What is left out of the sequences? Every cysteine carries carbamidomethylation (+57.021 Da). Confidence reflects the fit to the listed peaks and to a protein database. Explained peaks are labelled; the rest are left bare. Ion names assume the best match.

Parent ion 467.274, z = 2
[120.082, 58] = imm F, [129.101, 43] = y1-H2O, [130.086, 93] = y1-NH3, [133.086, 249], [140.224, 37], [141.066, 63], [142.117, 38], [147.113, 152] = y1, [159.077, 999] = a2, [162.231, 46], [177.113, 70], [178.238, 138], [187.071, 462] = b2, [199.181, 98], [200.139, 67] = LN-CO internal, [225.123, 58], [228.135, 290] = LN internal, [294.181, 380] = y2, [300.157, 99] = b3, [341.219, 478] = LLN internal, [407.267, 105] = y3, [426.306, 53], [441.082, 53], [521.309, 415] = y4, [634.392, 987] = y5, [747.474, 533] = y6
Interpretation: DALLNLFK, probability 99%
Elemental formula: C44H72N10O12; Calculated mass: 932.5331 Da; Matched intensity: 85%; Bond coverage: 6 of 7; From protein: Uncharacterized protein LOC113508089 (LOC113508089, A0A7E5X397); Residues: 501-508; Protein's organism: Trichoplusia ni; Measured neutral mass: 932.533 Da

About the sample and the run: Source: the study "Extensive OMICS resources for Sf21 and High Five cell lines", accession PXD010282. The study covers Spodoptera frugiperda and Trichoplusia ni. The sample: strain: High Five; material: cells; extract: tryptic peptides, high pH reversed-phase prefractionated; method: MaxQuant Andromeda peak list, HCD FTMS. The protease here was trypsin. The peak lists were processed by MaxQuant, which moves fragments of known charge to their 1+ m/z.